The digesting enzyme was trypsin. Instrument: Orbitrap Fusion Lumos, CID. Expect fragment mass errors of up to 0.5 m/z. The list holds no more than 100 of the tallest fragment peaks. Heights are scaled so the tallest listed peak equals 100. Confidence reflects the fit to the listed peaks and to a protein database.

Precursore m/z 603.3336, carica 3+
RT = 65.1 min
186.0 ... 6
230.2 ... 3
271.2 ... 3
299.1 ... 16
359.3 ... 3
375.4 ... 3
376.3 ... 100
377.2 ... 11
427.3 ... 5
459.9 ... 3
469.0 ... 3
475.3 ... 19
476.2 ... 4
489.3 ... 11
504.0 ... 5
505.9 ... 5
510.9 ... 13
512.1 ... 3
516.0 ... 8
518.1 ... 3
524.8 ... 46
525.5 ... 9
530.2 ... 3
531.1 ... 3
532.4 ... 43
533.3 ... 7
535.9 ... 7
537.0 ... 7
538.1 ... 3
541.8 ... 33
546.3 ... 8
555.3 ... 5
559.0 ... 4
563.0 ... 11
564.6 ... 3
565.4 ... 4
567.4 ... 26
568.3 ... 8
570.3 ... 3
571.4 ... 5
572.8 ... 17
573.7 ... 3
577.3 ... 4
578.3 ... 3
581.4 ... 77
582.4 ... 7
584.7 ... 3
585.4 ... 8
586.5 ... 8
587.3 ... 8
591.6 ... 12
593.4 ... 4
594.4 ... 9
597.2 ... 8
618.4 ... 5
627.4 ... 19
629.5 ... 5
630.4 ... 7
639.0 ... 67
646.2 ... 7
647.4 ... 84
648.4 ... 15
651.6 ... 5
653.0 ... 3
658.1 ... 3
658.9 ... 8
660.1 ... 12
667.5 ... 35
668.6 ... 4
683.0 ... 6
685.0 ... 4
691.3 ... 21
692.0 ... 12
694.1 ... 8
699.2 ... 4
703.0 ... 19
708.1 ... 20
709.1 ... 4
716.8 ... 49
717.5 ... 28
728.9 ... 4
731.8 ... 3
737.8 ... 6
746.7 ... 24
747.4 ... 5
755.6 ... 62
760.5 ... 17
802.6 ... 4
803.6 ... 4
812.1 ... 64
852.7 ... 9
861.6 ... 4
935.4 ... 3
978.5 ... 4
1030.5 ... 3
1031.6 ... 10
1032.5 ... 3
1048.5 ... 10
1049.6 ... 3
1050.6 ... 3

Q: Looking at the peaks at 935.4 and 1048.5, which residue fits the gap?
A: Gap of 113.1 observed, consistent with residue mass 113.1 for leucine or isoleucine (L/I).

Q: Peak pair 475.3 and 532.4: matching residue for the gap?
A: Observed 57.1, residue mass 57.0, matched to glycine (G).

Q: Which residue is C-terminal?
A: K = lysine.

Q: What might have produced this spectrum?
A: NALQQENHIIDGVK[+229.1629]
Est. probability: 99%
Other possibilities: none

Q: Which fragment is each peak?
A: y1 at 376.3, y2 at 475.3, y3 at 532.4, y4 at 647.4, y5 at 760.5, y7^2+ at 505.9, y8^2+ at 563.0, y9^2+ at 627.4, y10^2+ at 691.3, y11^2+ at 755.6, y12^2+ at 812.1, y12^3+ at 541.8, b2 at 186.0, b3 at 299.1, b4 at 427.3, b5 at 555.3, b8 at 935.4, b9 at 1048.5, b9^2+ at 524.8, b10^2+ at 581.4, b11^2+ at 639.0, b12^2+ at 667.5, b13^2+ at 716.8, y1-NH3 at 359.3, b9-H2O at 1030.5, b13-H2O^2+ at 708.1, a3 at 271.2, b10-NH3^2+ or b10-H2O^2+ at 572.8, y1 isotope at 377.2, y2 isotope at 476.2, y3 isotope at 533.3, y4 isotope at 648.4, b9 isotope at 1049.6

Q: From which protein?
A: SRA stem-loop-interacting RNA-binding protein, mitochondrial (SLIRP, Q9GZT3), residues 75 to 88.

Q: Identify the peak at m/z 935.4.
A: That peak, m/z 935.4, is b8: the first 8 residues (NALQQENH), charge 1+.

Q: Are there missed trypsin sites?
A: No missed sites.